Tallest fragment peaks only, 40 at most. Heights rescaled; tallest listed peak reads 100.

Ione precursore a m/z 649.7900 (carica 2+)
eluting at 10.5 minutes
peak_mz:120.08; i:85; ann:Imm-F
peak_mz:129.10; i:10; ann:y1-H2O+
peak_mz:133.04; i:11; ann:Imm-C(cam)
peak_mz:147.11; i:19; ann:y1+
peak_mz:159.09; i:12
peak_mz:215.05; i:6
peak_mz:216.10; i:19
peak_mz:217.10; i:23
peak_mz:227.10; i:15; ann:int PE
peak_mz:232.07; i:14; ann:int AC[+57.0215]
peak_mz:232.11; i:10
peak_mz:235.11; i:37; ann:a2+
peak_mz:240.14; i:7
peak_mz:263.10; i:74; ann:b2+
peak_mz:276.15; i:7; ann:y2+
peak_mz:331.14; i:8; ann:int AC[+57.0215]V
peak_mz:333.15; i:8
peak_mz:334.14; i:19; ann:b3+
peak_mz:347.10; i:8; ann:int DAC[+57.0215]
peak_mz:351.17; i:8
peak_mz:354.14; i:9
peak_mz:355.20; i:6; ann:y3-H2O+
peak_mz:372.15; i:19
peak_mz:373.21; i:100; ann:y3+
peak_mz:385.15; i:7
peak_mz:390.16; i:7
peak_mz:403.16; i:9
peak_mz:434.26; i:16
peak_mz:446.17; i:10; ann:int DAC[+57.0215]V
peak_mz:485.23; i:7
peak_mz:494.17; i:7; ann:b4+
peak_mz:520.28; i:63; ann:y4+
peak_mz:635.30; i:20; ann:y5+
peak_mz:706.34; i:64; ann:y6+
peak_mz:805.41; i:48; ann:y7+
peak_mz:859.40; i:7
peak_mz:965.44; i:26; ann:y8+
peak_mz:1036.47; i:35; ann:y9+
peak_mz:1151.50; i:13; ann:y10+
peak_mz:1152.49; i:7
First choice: FDAC[+57.0215]VADFPEK (99%)
Modified residues: carbamidomethylation on C4 | Molecular formula: C58H83N13O19S | Calculated monoisotopic mass: 1297.5649 Da | Precursor error: +0.4 ppm | Share of listed intensity explained: 79% | Backbone bonds with an ion: 10 of 10 | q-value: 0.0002 | Precursor neutral mass: 1297.565 Da

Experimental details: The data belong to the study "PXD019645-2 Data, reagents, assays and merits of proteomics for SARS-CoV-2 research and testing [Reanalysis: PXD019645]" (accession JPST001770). The protease used was trypsin. Mass spectrometer used: Orbitrap Fusion Lumos.